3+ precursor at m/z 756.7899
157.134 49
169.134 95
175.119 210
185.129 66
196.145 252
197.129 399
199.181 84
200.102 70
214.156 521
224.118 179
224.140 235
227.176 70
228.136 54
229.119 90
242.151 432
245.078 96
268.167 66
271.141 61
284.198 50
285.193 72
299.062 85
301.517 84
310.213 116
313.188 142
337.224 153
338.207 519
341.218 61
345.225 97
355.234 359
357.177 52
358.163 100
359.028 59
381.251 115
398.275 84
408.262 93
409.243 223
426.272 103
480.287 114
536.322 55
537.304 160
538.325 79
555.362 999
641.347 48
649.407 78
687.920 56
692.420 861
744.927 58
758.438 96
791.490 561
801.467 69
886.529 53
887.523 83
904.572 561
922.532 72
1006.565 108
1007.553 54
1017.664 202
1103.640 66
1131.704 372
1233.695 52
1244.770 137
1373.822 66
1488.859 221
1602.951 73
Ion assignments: 175.119 (y1), 345.225 (y3), 555.362 (y5), 692.420 (y6), 791.490 (y7), 904.572 (y8), 1017.664 (y9), 1131.704 (y10), 1373.822 (y12), 1488.859 (y13), 744.927 (y13++), 801.467 (y14++), 886.529 (y16++), 242.151 (b2), 355.234 (b3), 426.272 (b4), 224.140 (b2-H2O), 337.224 (b3-H2O), 338.207 (b3-NH3), 408.262 (b4-H2O), 409.243 (b4-NH3), 480.287 (b5-NH3), 536.322 (b6-H2O), 537.304 (b6-NH3), 649.407 (b7-H2O), 1006.565 (b10-H2O), 1007.553 (b10-NH3), 1233.695 (b12-H2O), 214.156 (a2), 398.275 (a4), 157.134 (int LA-CO), 185.129 (int LA), 199.181 (int LL-CO), 200.102 (int AAG), 227.176 (int LL), 228.136 (int LN), 229.119 (int LD), 245.078 (int DE), 284.198 (int GLL), 313.188 (int LAAG), 341.218 (int LNL), 357.177 (int ELN), 358.163 (int LDE), 381.251 (int PIAV)
Best candidate: QLLAAGLLDELNLLVHPIAVR
Certainty: confident
Modifications: none | Chemical formula: C104H178N28O28 | Calculated mass: 2267.3365 Da | Precursor mass error: +5.0 ppm | Bonds covered: 15 of 20 | Precursor neutral mass: 2267.348 Da

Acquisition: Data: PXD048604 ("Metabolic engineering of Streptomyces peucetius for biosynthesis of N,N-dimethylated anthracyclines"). Sample species: Streptomyces peucetius subsp. caesius. The peptides come from proteins digested with trypsin. Acquisition: HCD on Q Exactive HF.